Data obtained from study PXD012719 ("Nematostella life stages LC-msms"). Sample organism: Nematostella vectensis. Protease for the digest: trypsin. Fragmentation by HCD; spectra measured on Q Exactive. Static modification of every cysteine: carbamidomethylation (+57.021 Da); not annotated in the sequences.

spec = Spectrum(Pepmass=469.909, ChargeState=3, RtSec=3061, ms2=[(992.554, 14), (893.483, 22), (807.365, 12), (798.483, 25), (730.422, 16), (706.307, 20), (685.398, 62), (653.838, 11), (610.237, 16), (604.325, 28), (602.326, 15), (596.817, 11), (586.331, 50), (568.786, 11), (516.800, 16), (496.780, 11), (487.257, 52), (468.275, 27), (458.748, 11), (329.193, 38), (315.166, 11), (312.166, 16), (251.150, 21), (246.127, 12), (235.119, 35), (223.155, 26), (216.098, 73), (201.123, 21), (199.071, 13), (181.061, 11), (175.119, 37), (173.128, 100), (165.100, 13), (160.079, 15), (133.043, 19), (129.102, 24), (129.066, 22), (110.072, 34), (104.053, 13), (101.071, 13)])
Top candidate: TNCPHIVVGTPGR (confidence 99%)
Modified residues: only the fixed ones
Backbone bonds with an ion: 10 of 12
Source protein: RNA helicase (NEMVEDRAFT_v1g236766, A7RYW1)
Protein positions: 165-177
Taxon: Nematostella vectensis
Observed mass: 1406.705 Da
Peak identities:
110.072 immonium H
133.043 immonium C(cam)
165.100 y3++
175.119 y1+
199.071 b2-NH3+
216.098 b2+
223.155 int. HI-CO
235.119 int. PH
251.150 int. HI
312.166 y3-NH3+
329.193 y3+
468.275 y9++
487.257 y5+
516.800 y10++
586.331 y6+
596.817 y11++
610.237 b5+
653.838 y12++
685.398 y7+
798.483 y8+